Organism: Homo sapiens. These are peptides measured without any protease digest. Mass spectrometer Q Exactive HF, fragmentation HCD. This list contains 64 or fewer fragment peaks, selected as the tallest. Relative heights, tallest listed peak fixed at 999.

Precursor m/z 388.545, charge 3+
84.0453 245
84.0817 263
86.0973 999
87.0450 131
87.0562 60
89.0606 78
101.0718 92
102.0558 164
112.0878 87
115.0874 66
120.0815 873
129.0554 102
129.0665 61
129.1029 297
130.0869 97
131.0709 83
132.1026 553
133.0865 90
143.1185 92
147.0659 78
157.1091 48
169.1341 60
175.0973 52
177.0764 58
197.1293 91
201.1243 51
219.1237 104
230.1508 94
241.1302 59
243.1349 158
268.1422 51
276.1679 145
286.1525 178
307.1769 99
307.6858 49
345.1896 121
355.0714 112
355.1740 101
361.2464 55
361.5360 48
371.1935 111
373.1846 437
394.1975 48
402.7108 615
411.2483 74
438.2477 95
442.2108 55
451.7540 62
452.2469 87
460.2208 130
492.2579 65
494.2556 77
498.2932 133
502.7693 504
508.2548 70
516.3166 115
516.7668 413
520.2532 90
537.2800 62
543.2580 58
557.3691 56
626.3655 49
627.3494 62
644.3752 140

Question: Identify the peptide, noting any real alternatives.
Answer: RESFQRVEL
Confidence: 0.99
Could also be: none found

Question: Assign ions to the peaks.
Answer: 86.0973 (Imm-L/I); 120.0815 (Imm-F); 402.7108 (b6++); 132.1026 (y1); 373.1846 (b3); 516.7668 (b8++); 84.0453 (Imm-E-H2O); 286.1525 (b2); 102.0558 (Imm-E); 243.1349 (y2-H2O); 644.3752 (y5); 345.1896 (a3); 516.3166 (y4); 355.1740 (b3-H2O); 101.0718 (Imm-Q); 520.2532 (b4); 112.0878 (Imm-R-NH3); 452.2469 (b7++); 508.2548 (b8-NH3++); 492.2579 (a4); 627.3494 (y5-NH3); 268.1422 (b2-H2O); 626.3655 (y5-H2O); 394.1975 (b6-NH3++)

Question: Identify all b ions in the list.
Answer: b2, b3, b4, b6, b7 and b8.

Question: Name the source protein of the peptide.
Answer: NF-kappa-B inhibitor-interacting Ras-like protein 2 (NKIRAS2, Q9NYR9), residues 91 to 99.

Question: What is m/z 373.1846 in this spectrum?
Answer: It is b3 at m/z 373.1846: the first 3 residues (RES), charge 1+.

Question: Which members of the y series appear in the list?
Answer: y1, y4 and y5.